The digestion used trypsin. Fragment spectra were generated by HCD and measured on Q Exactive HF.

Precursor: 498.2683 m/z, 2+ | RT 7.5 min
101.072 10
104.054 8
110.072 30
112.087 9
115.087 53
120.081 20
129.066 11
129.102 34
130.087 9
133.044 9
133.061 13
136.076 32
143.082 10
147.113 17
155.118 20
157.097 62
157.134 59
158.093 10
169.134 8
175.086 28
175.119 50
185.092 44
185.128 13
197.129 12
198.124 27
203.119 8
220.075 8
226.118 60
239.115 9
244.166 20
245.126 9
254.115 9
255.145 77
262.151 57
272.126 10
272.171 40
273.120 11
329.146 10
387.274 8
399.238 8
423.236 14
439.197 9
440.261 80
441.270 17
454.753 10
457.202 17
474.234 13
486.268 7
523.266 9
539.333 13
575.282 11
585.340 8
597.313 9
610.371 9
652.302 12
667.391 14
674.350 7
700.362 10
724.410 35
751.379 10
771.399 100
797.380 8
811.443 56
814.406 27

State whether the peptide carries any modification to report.
No modification to report.

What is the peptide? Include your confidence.
SPSGGAVPPAR
Probability: 99%

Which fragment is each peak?
imm R-NH3: 112.087
a2+: 157.097
y1-NH3+: 158.093
y1+: 175.119
b2+: 185.092
b3-H2O+: 254.115
b3+: 272.126
internal-SGGA: 273.120
b4+: 329.146
y4-NH3+: 423.236
b6-H2O+: 439.197
y4+: 440.261
y10++: 454.753
b6+: 457.202
y5+: 539.333
y6+: 610.371
y7+: 667.391
y8+: 724.410
y9+: 811.443

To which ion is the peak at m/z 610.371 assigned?
m/z 610.371 is labelled y6+, which refers to the last 6 residues (AVPPAR), charge 1+.